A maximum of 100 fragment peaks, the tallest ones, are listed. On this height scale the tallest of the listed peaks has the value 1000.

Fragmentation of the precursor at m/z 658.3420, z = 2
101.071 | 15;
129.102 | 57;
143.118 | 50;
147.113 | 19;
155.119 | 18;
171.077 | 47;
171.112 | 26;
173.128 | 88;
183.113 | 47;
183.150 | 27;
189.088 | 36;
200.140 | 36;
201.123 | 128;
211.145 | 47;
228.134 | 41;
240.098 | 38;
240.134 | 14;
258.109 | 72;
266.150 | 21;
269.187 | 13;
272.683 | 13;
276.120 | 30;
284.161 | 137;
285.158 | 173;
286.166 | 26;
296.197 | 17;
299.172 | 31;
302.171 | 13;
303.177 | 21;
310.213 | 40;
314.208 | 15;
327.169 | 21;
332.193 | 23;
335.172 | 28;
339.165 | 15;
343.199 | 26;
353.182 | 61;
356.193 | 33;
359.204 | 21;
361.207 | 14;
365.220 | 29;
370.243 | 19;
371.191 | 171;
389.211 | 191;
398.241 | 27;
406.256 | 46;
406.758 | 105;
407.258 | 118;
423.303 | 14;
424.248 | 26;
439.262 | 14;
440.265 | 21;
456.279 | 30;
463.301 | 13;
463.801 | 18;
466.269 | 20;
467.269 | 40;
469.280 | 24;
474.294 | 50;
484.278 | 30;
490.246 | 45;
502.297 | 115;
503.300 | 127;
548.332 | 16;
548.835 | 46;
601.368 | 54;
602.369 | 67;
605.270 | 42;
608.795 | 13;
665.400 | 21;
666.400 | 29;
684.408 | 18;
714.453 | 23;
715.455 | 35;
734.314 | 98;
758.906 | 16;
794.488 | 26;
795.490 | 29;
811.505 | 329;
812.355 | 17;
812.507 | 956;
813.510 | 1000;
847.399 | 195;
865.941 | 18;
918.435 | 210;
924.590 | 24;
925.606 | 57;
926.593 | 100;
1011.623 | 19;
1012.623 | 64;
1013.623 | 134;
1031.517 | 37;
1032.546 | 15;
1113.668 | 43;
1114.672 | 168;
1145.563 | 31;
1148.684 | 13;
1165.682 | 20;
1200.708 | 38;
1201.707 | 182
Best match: GINLAIEDMSPR (very likely)
Modifications: none
Calculated mass: 1314.6602 Da
Precursor mass error: +7.0 ppm
Matched intensity: 14%
Bond coverage: 8 of 11
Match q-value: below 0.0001
Protein's organism: Cellulophaga lytica
Measured neutral mass: 1314.669 Da
Ions assigned: [(143.118, "a2"), (171.112, "b2"), (285.158, "b3"), (359.204, "y3"), (370.243, "a4"), (398.241, "b4"), (469.280, "b5"), (490.246, "y4"), (605.270, "y5"), (734.314, "y6"), (847.399, "y7"), (918.435, "y8"), (1031.517, "y9"), (1145.563, "y10")]
Probably mixed in: ISTSLPLVIGGQK, charge 2, m/z 656.90; its peaks: y1 147.113, b2 201.123, b3 302.171, y3 332.193, y5 502.297, y6 601.368, y7 714.453, y8 811.505, y9 924.590, y10 1011.623

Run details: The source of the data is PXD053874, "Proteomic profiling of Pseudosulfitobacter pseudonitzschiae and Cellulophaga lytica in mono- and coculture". Organisms in this study: Cellulophaga lytica and Pseudosulfitobacter pseudonitzschiae. Sample conditions: material: cells from agar colonies; medium: RMAR agar (1.2% agar). Digestion: trypsin. Measured on Orbitrap Exploris 480 (HCD).